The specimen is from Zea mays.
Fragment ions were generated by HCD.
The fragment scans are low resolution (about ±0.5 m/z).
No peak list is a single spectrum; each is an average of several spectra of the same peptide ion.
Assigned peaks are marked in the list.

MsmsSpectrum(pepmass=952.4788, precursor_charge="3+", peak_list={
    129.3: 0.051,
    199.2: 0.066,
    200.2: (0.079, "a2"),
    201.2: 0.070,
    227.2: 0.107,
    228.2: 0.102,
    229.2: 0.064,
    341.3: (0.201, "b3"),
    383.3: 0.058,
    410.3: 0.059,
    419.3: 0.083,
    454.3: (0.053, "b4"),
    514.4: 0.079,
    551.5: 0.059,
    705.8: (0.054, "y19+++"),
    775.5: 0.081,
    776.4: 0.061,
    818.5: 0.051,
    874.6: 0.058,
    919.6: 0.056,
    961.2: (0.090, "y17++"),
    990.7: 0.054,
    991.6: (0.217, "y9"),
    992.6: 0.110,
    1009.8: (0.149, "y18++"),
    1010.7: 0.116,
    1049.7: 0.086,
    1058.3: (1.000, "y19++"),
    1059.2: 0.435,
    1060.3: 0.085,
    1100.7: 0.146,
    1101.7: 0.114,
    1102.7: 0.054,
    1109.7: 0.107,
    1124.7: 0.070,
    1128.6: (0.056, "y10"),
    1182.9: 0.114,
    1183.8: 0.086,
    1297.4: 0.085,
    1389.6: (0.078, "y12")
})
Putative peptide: NLLLSSLPPGFDVIC(+57.02)THPMFGPESAR - 90%
Matched intensity: 42%; Residues the ladder does not order: N1-L3, S5-L7, G10-I14, C15-T16, P18-R26